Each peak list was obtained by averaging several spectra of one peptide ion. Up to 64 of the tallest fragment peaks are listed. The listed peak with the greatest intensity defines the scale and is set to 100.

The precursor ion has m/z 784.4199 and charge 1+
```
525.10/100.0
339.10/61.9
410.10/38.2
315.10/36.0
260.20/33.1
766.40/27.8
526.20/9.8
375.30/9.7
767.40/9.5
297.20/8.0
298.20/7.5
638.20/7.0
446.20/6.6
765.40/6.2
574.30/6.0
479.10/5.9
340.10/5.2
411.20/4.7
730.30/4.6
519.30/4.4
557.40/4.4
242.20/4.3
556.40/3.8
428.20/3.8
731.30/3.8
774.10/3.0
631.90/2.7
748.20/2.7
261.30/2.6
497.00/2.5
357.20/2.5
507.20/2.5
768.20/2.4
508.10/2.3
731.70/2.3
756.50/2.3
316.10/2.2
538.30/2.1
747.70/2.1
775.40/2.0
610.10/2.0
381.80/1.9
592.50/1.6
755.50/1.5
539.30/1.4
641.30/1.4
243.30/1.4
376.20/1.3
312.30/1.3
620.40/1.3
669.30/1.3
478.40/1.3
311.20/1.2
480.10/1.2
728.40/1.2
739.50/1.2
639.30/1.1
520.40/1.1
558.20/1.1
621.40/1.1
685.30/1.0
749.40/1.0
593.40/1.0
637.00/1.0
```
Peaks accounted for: y2 260.20, b3 339.10, y3 375.30, y3 M+1 376.20, b4 410.10, b4 M+1 411.20, b5 525.10, b5 M+1 526.20, prec-H2O 766.40
Ranking:
#1 Q[Gln->pyro-Glu]VQADLK [99%]
PTMs: cyclisation to pyroglutamate on Q1
Elemental formula: C34H57N9O12
Matched intensity: 60%
Bonds covered: 3 of 6
Protein match: Cell division protein DamX (damX, P11557)
Residues: 422-428
Organism: Escherichia coli
Order taken from the database: Q1-Q3, L6-K7

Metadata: Sample from Escherichia coli. MS2 fragmentation method: CID. Expect fragment mass errors of up to 0.5 m/z.